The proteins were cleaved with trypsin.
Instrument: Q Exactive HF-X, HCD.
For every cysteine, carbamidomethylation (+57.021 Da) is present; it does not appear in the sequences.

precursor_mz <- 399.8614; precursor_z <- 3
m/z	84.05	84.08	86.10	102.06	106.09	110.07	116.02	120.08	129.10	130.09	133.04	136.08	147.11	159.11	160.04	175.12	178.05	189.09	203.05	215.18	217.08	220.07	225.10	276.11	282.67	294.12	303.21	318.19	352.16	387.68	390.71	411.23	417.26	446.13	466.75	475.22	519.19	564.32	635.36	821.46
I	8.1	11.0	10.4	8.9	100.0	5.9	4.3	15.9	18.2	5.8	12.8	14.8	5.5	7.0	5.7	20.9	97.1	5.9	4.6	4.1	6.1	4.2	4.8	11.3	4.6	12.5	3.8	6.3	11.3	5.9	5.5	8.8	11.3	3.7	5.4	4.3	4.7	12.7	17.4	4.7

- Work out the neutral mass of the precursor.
  Result 1196.562 Da; calc: (m/z − 1.00728) × 3.

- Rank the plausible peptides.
  1. CSESVAFNKR 0.99

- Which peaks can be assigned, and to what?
  84.05 (imm E-H2O); 84.08 (imm K-NH3); 102.06 (imm E); 120.08 (imm F); 133.04 (a1); 175.12 (y1); 220.07 (a2); 282.67 (y4++); 303.21 (y2); 318.19 (y5++); 411.23 (y7++); 417.26 (y3); 446.13 (b4-H2O); 466.75 (y8-H2O++); 564.32 (y4); 635.36 (y5); 821.46 (y7)

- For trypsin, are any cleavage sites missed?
  Missed cleavage count: 1; located after K9.

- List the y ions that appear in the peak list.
  y1, y2, y3, y4, y5 and y7.

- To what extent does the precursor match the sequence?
  Error in ppm: +1.3 (calculated m/z 399.8609).

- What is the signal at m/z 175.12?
  m/z 175.12, ion y1, the last residue (R), charge 1+.